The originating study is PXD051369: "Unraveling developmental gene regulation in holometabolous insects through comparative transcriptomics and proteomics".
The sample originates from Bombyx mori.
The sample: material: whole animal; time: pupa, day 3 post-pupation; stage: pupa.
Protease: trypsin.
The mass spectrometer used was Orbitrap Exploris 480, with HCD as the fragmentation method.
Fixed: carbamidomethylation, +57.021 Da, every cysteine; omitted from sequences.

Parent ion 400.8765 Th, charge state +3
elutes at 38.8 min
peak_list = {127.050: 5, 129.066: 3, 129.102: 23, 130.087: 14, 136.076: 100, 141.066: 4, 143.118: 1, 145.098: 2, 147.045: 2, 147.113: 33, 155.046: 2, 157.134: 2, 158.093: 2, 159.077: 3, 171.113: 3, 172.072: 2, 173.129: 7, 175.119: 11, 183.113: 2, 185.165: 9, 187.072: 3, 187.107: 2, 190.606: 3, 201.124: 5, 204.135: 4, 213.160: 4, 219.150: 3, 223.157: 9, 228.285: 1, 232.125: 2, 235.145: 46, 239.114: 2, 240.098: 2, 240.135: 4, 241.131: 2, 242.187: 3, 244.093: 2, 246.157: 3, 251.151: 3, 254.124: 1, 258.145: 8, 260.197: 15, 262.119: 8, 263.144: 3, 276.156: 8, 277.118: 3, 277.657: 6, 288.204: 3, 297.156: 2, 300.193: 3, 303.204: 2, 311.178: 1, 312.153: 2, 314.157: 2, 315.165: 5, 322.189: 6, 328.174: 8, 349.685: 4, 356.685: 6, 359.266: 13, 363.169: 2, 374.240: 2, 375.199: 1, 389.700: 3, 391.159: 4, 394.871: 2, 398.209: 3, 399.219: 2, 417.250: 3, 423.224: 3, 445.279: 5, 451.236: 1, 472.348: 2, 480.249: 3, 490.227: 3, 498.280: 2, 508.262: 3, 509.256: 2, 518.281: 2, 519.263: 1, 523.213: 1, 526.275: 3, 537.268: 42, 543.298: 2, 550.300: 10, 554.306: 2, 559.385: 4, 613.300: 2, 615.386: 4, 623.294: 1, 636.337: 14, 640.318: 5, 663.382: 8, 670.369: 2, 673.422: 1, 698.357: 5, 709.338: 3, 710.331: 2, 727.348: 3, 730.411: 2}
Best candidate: QQFVGSHELR, 90%
Calculated mass: 1199.6047 Da; Error: +2.5 ppm; Bond coverage: 6 of 9; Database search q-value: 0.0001; Observed mass: 1199.608 Da; Stretches of unproven order: Q1-F3, G5-S6
Peak identities: y1 at 175.119; y4 2+ at 277.657; y6 at 698.357; y6 2+ at 349.685; y3 at 417.250; y2 at 288.204; parent-H2O 3+ at 394.871; y7 2+ at 399.219; y1-NH3 at 158.093; y4 at 554.306; b2-H2O at 239.114; b2-NH3 at 240.098
Further peaks fit a co-eluting peptide: GNRPTNSIVLK, 3+, precursor 400.24. Ions: y1 at 147.113; b2 at 172.072; y2 at 260.197; b3 at 328.174; y3 at 359.266; y4 at 472.348; b5 at 526.275; y5 at 559.385; b6 at 640.318; y6 at 673.422; b7 at 727.348